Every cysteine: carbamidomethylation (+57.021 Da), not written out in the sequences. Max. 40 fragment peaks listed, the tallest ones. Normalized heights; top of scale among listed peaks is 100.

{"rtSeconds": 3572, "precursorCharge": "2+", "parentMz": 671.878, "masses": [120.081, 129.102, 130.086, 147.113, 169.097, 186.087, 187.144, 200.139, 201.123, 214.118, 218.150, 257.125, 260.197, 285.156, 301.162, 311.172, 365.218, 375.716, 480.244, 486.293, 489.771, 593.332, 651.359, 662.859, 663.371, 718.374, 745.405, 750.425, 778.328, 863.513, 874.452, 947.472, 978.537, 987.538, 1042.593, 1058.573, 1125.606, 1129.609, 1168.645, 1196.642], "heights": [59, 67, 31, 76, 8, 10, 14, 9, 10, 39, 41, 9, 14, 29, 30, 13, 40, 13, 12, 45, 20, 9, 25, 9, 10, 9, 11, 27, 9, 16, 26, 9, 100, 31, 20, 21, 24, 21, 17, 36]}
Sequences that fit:
* SGRPGPVVLDFAK, probability 99%
Share of listed intensity explained: 67%
Backbone bonds with an ion: 7 of 12
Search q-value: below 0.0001
Annotation:
- b10, 978.537
- y1, 147.113
- y1-H2O, 129.102
- imm. F, 120.081
- y2, 218.150
- y3, 365.218
- b12, 1196.642
- y1-NH3, 130.086
- b3, 301.162
- b8, 750.425
- b7, 651.359
- b11, 1125.606
- y10, 1042.593
- b10²⁺, 489.771
- a12, 1168.645
- b9, 863.513
- b8²⁺, 375.716
- y4, 480.244
- y2-NH3, 201.123
- y2-H2O, 200.139
- y5, 593.332
Likely co-fragmented peptide: VNAALENEEIIK (2+), giving b2 214.118, y2 260.197, b3 285.156, y6 745.405, y7 874.452, y8 987.538, y9 1058.573, y10 1129.609

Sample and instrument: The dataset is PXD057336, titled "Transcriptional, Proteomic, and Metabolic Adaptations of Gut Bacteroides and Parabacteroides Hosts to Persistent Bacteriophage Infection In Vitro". The digestion used trypsin. Instrument = Orbitrap Exploris 480; fragmentation = HCD.